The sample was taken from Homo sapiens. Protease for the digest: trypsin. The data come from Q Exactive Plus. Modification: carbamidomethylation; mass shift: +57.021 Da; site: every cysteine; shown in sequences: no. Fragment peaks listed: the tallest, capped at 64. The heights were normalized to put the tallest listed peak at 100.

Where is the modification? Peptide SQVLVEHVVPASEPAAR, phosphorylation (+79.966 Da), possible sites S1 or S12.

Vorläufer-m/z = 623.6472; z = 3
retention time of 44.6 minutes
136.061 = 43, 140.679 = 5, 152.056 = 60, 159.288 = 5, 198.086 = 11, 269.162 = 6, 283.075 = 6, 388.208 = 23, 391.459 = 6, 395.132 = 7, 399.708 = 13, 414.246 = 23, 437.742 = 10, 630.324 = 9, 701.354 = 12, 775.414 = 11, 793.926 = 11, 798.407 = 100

The site that agrees with y8^2 at 399.708, y7 at 701.354 and y8 at 798.407 is S1 and not S12. The site is S1, that is, S[Phospho]QVLVEHVVPASEPAAR.

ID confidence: very strong, 99%
Matched peaks: {"y8": 798.41, "y4": 414.25, "b7-98^2": 388.21, "y8^2": 399.71, "y7": 701.35, "b7-98": 775.41, "b2-98": 198.09, "b8-98^2": 437.74, "y6": 630.32, "b3": 395.13}